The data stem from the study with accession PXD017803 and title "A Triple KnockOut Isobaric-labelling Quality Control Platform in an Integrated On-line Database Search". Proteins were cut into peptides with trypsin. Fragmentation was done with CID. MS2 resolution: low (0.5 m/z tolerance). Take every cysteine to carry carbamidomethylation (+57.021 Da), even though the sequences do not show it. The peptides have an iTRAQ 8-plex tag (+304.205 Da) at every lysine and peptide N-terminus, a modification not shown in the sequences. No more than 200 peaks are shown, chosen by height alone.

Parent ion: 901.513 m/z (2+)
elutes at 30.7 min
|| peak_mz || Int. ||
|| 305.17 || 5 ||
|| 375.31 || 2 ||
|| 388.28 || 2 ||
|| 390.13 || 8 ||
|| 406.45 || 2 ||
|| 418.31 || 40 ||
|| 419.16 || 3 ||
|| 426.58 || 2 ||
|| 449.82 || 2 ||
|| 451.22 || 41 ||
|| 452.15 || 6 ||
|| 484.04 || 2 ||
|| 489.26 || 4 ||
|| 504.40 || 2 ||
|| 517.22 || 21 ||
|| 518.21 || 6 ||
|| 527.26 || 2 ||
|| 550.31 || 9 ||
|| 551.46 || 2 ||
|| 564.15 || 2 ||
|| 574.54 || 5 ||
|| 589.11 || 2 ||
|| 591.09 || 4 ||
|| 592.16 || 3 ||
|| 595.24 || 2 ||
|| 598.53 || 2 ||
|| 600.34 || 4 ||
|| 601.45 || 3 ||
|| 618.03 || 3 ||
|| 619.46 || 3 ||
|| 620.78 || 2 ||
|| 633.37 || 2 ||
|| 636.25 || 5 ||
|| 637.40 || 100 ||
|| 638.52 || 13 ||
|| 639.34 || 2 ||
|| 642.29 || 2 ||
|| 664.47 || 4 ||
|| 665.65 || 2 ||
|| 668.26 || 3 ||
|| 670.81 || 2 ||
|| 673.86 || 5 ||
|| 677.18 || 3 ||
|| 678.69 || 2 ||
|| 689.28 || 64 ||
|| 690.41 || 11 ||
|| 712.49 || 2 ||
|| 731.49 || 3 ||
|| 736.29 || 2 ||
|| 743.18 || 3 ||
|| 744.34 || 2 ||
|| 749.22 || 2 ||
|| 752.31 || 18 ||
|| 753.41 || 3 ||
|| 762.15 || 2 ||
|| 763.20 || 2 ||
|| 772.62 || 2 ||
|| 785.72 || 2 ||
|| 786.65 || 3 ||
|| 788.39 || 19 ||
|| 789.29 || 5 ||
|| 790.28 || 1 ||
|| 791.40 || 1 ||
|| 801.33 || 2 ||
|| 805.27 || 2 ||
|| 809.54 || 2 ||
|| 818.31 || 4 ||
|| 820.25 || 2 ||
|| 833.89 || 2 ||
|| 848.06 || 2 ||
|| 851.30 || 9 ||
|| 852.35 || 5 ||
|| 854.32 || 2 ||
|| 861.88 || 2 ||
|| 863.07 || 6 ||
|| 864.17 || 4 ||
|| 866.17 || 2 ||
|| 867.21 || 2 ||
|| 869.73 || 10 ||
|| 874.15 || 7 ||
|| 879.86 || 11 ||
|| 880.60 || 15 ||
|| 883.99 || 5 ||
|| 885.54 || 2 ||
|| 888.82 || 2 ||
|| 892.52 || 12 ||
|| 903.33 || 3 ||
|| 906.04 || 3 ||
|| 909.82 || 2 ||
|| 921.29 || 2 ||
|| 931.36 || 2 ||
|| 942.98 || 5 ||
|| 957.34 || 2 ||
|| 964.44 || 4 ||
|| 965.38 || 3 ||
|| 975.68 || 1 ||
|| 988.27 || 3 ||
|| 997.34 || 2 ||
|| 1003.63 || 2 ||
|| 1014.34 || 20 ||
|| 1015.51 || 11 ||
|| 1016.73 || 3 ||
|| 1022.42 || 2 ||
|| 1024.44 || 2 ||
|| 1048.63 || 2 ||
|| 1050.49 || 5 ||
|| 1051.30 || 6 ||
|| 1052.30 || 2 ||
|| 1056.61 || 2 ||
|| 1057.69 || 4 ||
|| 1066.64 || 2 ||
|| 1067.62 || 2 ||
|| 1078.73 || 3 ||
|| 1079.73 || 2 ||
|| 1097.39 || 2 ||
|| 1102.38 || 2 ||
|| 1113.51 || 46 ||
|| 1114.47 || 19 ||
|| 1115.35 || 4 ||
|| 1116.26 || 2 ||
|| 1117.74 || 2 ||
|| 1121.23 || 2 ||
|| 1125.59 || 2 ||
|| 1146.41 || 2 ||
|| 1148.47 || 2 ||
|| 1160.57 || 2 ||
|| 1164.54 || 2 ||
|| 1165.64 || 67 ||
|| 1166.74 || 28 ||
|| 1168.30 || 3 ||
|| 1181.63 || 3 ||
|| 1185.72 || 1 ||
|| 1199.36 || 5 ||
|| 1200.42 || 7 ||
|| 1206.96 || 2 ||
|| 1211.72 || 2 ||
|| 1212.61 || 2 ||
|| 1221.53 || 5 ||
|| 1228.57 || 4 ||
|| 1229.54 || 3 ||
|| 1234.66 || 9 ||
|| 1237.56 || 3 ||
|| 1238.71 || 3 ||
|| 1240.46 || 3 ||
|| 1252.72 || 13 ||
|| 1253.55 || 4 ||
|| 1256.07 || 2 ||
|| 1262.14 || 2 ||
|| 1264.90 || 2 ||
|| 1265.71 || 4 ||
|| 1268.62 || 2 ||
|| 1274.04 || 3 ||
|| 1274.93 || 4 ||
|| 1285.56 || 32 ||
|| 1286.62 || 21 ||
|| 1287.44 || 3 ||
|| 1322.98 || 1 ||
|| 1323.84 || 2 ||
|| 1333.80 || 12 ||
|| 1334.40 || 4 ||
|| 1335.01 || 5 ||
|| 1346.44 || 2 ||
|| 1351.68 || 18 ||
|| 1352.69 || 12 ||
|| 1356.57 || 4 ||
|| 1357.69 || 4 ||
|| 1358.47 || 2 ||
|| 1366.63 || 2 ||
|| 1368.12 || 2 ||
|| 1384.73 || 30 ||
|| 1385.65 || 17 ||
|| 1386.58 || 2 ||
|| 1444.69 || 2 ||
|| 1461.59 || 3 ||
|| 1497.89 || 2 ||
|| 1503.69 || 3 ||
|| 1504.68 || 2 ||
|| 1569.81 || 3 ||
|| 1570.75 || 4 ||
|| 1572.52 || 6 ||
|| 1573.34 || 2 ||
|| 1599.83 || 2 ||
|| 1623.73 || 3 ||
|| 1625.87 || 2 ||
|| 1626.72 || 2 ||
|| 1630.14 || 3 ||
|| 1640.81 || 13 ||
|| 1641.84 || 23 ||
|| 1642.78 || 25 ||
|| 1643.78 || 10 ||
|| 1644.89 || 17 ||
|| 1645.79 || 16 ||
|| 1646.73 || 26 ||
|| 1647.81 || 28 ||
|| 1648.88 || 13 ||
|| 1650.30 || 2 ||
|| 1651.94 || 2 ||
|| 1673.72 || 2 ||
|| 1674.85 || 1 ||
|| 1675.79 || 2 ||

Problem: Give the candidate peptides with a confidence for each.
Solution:
  LVGDVDFDSVK | 99%

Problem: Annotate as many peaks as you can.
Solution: 637.40 is y3, 1165.64 is b8, 689.28 is b4, 1113.51 is y7, 451.22 is y1, 418.31 is b1, 1285.56 is y9, 1384.73 is y10, 1166.74 is b8 M+1, 517.22 is b2, 1286.62 is y9 M+1, 1014.34 is y6, 1114.47 is y7 M+1, 788.39 is b5, 752.31 is y4, 1351.68 is b10, 1385.65 is y10 M+1, 1252.72 is b9, 638.52 is y3 M+1, 1352.69 is b10 M+1, 892.52 is p-18^2, 1333.80 is b10-18, 690.41 is b4 M+1, 1015.51 is y6 M+1, 550.31 is y2, 1234.66 is b9-18, 390.13 is a1, 452.15 is y1 M+1, 518.21 is b2 M+1, 1050.49 is b7, 789.29 is b5 M+1, 1228.57 is y8, 489.26 is a2, 1253.55 is b9 M+1, 1229.54 is y8 M+1, 419.16 is b1 M+1, 753.41 is y4 M+1, 1366.63 is y10-18, 551.46 is y2 M+1

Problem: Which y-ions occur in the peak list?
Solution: y1, y2, y3, y4, y6, y7, y8, y9 and y10.

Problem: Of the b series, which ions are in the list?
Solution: b1, b2, b4, b5, b7, b8, b9 and b10.

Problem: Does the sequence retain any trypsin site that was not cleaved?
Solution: Missed sites: 0.